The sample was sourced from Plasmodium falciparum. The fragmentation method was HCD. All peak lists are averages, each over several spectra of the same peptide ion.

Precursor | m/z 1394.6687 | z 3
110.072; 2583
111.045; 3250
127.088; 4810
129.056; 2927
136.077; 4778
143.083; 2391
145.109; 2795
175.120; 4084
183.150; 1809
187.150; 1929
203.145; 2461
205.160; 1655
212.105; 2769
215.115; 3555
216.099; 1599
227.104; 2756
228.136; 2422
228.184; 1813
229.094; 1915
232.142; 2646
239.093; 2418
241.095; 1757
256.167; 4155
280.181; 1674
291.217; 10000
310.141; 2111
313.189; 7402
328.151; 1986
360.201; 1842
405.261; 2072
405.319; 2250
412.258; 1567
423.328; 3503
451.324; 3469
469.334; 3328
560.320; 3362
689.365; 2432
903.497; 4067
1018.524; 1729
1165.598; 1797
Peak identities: immonium Y 136.08 | intact tag 145.11 | y1 175.12 | y2-NH3 215.12 | y2 232.14 | internal VGV 256.17 | internal PET-H2O 310.14 | internal GVGV 313.19 | internal PET 328.15 | y3 360.20 | y5 560.32 | y6 689.37 | y8 903.50 | y9 1018.52 | y10 1165.60
Best hit: [iTRAQ4plex]-VLGVGVTYQEYPETM[Oxidation]LYNC[Carbamidomethyl]PNNSNLFDTIESLQGR
Certainty: 0.60